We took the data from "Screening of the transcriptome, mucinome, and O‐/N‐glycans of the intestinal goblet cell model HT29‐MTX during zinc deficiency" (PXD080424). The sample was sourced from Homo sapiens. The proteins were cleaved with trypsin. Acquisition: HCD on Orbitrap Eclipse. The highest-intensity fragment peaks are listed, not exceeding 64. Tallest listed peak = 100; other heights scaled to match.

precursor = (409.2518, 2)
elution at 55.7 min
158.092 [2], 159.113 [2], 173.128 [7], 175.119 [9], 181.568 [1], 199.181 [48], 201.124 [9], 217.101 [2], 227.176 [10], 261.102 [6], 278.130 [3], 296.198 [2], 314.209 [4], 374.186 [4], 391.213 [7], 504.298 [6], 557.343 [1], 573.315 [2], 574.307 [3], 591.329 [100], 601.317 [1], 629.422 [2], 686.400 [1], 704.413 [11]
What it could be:
1. LISLICR (prob. 99%)
Precursor mass error: -0.1 ppm
Matched intensity: 96%
Bond coverage: 6 of 6
Taxon: Homo sapiens
Fragment ions:
y_1-NH3: 158.09
int IS-CO: 173.13
y_1: 175.12
a_2: 199.18
int IS: 201.12
int IC: 217.10
b_2: 227.18
y_2-NH3: 261.10
y_2: 278.13
b_3-H2O: 296.20
b_3: 314.21
y_3-NH3: 374.19
y_3: 391.21
y_4: 504.30
y_5-H2O: 573.32
y_5-NH3: 574.31
y_5: 591.33
y_6-H2O: 686.40
y_6: 704.41